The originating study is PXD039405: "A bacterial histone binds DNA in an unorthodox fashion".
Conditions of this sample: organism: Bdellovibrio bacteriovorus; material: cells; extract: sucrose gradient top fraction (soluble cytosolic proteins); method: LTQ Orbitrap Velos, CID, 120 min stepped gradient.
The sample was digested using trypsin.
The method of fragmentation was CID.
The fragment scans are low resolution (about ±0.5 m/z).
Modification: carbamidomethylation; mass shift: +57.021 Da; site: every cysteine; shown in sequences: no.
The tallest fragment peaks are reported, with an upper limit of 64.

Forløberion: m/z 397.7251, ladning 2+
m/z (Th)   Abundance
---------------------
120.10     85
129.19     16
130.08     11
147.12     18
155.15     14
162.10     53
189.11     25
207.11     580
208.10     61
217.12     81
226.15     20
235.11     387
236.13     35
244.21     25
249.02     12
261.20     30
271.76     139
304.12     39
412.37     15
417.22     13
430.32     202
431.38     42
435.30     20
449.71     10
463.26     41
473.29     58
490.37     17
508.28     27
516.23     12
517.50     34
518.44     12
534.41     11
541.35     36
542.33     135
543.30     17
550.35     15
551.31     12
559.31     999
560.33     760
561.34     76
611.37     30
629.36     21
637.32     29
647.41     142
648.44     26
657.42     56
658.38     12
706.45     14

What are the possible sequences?
FSSIVNK
Assignment confidence: 99%

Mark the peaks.
147.12 -> y1; 207.11 -> a2; 217.12 -> b2-18; 235.11 -> b2; 244.21 -> y2-17; 261.20 -> y2; 271.76 -> y5-18^2; 304.12 -> b3-18; 435.30 -> b4; 473.29 -> y4; 542.33 -> y5-18; 560.33 -> y5; 561.34 -> y5 isotope; 629.36 -> y6-18; 647.41 -> y6

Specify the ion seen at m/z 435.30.
The annotation at m/z 435.30 is b4, which stands for the first 4 residues (FSSI), charge 1+.

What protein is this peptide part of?
Uncharacterized protein (B9G79_15220, A0A1Z3NDK4, Bdellovibrio bacteriovorus), residues 75 to 81.

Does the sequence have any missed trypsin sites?
None present.